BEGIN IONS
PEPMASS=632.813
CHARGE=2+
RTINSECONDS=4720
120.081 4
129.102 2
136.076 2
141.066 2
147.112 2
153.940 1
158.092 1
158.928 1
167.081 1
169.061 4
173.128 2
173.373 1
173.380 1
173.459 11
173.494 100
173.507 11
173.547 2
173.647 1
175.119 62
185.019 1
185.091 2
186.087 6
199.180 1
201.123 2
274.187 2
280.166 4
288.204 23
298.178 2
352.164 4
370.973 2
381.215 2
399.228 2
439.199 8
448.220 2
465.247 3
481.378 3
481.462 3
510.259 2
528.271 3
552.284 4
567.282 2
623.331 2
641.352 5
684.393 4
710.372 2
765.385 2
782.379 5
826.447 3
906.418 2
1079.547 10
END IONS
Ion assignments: [(175.119, "y1 +R"), (288.204, "y2 +L"), (439.199, "y3 +C(triox)"), (552.284, "y4 +L"), (782.379, "y6 +TE"), (1079.547, "y9 +PSL"), (186.087, "b2 +AN"), (826.447, "b8"), (169.061, "b2-NH3"), (352.164, "b4-H2O"), (465.247, "b5-H2O"), (567.282, "b6-NH3"), (158.092, "a2"), (167.081, "int PS-H2O"), (173.128, "int SL-CO"), (185.091, "int PS"), (201.123, "int SL"), (280.166, "int PSL-H2O"), (298.178, "int PSL"), (399.228, "int PSLT"), (528.271, "int PSLTE"), (641.352, "int PSLTEL")]
Top candidate: ANPSLTELC(triox)LR, probability 0.90
Modifications: trioxidation on C9
Intensity explained: 48%
Backbone bonds with an ion: 6 of 10
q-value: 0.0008
Observed mass: 1263.611 Da

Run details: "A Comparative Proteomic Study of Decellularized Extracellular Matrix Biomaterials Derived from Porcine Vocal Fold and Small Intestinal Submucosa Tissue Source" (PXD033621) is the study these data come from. Biological source: Sus scrofa. Conditions of this sample: material: small intestinal submucosa; treatment: decellularized (commercial). The proteins underwent trypsin digestion. Analysis was carried out on Orbitrap Fusion.